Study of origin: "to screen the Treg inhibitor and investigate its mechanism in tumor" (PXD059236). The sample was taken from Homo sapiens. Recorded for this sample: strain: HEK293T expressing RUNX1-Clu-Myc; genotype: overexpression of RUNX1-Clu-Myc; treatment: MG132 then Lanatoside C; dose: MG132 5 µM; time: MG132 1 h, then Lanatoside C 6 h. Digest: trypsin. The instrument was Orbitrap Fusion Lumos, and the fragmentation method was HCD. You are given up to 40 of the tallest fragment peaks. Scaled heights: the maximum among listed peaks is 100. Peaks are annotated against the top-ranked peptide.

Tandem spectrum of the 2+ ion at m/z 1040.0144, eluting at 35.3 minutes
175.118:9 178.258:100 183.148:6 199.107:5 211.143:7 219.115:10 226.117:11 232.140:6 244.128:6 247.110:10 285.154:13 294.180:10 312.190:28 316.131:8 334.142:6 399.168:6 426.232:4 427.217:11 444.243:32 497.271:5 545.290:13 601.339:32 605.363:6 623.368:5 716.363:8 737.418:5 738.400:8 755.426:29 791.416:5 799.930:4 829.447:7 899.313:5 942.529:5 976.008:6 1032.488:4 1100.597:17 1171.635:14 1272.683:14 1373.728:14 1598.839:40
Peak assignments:
  175.118 y1
  232.140 y2
  601.339 y6
  716.363 y7
  829.447 y8
  942.529 y9
  1100.597 y11
  1171.635 y12
  1272.683 y13
  1373.728 y14
  1598.839 y16
  799.930 y16 2+
  247.110 b2
  334.142 b3
  791.416 y16-NH3 2+
  316.131 b3-H2O
  219.115 a2
Suggested sequence: M[Oxidation]VSM[Oxidation]PQTTAGTILDGVNVGR
How sure: 99%
Mods: oxidation on M1 and oxidation on M4 | Formula: C85H147N25O31S2 | Monoisotopic mass: 2078.0136 Da | Mass error: +0.3 ppm | Bonds covered: 13 of 19 | Protein's organism: Homo sapiens | Residues the ladder does not order: M1-V2, P5-Q6, G10-T11, G15-V18